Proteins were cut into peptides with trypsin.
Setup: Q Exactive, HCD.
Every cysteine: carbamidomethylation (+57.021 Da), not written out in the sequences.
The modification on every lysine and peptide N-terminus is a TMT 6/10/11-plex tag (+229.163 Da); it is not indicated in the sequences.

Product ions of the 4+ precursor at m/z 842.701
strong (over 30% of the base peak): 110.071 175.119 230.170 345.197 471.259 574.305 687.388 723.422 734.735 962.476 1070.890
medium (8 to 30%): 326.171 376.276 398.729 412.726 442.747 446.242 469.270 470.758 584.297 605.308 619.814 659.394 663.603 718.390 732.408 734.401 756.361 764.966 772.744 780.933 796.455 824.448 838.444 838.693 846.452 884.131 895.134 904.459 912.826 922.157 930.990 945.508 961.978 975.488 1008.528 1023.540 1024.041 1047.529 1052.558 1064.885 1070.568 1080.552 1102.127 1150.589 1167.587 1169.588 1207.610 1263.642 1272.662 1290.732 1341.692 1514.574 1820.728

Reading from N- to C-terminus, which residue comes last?
It is arginine (R).

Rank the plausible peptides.
DTQLHLDDALRGQDDLKEQLAMVER
How sure: firm

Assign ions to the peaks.
110.071 Imm-H | 175.119 y1 | 230.170 whole tag | 345.197 b1 | 412.726 b5²⁺ | 446.242 b2 | 469.270 b6²⁺ | 574.305 b3 | 584.297 b8²⁺ | 605.308 y5 | 619.814 b9²⁺ | 659.394 a4 | 687.388 b4 | 718.390 y6 | 723.422 y10²⁺ | 734.401 y17³⁺ | 734.735 y17³⁺ M+1 | 772.744 y18³⁺ | 780.933 y11²⁺ | 796.455 a5 | 824.448 b5 | 838.444 y12²⁺ | 846.452 y7 | 884.131 b19³⁺ | 904.459 b14²⁺ | 930.990 y14²⁺ | 945.508 b21³⁺ | 961.978 b15²⁺ | 962.476 b15²⁺ M+1 | 975.488 y8 | 1008.528 y24³⁺ | 1052.558 b7 | 1167.587 b8 | 1207.610 y19-NH3²⁺ | 1272.662 y20²⁺